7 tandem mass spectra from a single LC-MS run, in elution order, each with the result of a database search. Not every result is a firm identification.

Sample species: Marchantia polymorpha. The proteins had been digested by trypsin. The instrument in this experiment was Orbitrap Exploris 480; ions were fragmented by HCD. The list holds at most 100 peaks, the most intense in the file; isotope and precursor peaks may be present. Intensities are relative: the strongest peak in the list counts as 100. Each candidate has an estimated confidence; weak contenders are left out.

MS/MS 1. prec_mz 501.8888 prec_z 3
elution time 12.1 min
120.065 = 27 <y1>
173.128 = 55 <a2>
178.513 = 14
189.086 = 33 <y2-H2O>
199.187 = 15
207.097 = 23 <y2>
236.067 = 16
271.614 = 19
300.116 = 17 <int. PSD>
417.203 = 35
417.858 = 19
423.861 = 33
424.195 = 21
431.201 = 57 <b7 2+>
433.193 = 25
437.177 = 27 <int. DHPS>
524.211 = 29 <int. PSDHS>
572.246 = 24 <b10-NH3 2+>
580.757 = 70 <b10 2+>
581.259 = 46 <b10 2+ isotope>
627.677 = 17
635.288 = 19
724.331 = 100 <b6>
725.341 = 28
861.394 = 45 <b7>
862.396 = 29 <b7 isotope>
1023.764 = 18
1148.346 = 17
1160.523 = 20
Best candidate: SLDRHDHPSDHST [strong, 90%]
Molecular formula: C60H90N22O24 | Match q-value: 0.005

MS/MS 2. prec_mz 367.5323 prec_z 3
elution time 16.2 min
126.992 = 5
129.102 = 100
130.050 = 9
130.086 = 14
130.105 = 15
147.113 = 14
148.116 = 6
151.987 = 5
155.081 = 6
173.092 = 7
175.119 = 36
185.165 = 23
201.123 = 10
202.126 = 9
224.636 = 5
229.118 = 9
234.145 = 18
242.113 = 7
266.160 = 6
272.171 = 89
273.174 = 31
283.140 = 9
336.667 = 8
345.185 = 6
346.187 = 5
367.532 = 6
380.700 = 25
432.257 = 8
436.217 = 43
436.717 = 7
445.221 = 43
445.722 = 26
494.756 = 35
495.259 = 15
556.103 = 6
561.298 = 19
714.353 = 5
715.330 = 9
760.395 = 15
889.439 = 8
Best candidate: no peptide assigned

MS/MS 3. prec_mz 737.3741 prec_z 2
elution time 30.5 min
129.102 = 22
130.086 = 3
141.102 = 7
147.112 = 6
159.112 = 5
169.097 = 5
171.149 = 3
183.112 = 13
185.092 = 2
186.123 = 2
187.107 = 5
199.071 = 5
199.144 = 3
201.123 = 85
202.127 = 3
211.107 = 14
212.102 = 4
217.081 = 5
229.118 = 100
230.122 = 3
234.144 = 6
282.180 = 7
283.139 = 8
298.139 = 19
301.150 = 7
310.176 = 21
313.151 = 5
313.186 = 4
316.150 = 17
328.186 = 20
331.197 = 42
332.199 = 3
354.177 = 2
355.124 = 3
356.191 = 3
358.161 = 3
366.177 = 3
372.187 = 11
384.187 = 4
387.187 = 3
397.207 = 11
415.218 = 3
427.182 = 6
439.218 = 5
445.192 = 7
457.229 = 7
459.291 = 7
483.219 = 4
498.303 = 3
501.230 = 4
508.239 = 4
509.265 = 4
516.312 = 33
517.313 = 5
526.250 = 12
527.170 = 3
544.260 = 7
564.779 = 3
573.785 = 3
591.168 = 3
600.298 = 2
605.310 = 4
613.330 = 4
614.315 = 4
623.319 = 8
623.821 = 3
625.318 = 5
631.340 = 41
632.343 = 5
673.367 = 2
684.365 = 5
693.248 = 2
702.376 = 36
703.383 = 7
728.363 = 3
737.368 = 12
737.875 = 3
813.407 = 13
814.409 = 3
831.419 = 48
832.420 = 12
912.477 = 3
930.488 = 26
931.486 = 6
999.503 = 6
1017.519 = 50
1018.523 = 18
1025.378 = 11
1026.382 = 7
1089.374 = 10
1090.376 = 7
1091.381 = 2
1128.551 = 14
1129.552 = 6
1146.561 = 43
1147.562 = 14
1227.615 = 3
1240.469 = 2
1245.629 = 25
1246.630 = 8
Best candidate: no reliable match

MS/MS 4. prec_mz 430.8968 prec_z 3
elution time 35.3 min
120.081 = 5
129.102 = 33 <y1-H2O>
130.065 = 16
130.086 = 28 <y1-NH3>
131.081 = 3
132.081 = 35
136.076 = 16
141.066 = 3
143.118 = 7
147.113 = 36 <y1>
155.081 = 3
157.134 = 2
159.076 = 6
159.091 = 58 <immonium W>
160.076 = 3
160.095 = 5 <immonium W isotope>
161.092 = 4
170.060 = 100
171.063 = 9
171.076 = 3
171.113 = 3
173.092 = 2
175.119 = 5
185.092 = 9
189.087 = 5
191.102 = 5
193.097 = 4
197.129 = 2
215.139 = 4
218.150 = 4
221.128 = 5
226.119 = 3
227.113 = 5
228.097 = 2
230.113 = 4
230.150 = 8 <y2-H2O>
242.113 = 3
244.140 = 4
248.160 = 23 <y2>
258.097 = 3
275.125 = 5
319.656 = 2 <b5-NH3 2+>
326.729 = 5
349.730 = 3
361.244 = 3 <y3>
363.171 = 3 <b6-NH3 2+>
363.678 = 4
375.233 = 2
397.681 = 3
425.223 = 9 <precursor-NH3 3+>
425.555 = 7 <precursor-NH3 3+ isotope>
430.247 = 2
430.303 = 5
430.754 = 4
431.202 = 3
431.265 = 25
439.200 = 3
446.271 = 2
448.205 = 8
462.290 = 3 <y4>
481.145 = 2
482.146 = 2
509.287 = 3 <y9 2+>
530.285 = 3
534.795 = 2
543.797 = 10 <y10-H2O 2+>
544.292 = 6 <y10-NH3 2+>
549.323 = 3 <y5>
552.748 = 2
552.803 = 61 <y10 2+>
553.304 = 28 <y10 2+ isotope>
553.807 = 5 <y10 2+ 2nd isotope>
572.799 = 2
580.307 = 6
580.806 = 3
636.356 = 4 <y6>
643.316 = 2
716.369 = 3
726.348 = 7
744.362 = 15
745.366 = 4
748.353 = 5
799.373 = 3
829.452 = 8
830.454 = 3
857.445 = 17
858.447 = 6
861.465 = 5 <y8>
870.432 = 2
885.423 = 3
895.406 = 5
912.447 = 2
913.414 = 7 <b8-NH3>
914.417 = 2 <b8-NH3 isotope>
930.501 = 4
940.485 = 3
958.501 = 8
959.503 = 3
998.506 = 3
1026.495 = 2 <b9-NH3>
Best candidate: WSRPQSSTLTK [very strong, 99%]
Molecular formula: C56H91N17O18 | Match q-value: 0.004

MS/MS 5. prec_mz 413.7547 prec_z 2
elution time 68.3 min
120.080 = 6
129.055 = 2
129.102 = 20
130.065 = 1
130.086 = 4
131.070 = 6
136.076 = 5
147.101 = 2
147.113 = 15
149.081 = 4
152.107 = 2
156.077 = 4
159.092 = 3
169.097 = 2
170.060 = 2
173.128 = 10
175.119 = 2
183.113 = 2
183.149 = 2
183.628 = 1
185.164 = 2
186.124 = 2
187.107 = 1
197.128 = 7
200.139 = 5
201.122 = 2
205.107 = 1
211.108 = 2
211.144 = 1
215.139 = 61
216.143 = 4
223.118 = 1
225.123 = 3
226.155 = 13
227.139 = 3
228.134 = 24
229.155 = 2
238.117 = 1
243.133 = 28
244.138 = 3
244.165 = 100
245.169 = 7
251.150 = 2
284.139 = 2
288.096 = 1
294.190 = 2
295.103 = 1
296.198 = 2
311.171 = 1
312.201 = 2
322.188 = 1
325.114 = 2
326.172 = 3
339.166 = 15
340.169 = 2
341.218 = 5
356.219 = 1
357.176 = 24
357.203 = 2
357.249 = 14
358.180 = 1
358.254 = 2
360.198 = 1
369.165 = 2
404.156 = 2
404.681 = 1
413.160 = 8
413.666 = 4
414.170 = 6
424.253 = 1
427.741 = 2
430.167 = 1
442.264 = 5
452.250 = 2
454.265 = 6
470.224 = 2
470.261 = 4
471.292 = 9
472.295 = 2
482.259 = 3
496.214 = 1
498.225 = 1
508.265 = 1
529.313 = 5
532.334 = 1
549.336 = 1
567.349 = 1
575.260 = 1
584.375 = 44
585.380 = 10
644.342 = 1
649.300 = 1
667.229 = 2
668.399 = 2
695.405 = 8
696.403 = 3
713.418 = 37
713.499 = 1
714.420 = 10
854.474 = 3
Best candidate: unknown

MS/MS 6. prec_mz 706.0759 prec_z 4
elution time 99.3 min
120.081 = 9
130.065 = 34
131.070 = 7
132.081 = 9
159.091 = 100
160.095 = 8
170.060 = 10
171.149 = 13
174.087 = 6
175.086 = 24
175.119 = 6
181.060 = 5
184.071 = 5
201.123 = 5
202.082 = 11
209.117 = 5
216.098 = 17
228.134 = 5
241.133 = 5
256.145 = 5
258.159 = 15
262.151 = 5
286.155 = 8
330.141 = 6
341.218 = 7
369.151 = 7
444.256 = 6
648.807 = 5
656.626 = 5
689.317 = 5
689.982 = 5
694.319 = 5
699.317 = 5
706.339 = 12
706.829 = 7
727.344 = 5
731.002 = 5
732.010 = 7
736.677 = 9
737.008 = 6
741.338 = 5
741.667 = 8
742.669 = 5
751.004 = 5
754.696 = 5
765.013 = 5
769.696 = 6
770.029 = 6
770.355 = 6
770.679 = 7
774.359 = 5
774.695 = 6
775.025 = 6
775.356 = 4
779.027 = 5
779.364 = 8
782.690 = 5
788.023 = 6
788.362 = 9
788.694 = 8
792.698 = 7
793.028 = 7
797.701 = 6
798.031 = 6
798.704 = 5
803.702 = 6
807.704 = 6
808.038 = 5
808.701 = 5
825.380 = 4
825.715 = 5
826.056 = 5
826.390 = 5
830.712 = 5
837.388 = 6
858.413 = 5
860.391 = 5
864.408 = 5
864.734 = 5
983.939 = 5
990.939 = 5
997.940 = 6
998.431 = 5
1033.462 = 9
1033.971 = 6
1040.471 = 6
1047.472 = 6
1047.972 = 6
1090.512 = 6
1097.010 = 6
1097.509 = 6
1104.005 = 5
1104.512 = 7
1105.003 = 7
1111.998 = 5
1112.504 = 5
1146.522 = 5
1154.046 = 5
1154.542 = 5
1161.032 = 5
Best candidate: not identified

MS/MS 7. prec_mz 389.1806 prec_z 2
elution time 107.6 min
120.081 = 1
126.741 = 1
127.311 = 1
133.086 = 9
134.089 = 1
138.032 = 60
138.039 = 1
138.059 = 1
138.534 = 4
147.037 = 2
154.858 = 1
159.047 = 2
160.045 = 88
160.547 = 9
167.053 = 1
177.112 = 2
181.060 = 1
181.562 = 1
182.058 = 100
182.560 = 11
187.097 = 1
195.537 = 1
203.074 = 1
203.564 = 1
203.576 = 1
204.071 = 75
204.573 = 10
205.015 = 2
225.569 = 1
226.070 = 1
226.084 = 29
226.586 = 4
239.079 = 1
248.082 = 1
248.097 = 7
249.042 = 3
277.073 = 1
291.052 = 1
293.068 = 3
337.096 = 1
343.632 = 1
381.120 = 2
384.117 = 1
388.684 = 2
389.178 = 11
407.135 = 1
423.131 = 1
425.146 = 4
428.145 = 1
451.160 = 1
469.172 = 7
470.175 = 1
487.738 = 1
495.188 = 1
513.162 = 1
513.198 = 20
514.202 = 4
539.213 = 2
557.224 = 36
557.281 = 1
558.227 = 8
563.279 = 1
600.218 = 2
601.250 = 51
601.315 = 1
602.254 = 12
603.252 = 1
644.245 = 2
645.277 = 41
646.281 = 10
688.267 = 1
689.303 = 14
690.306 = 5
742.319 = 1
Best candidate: no reliable match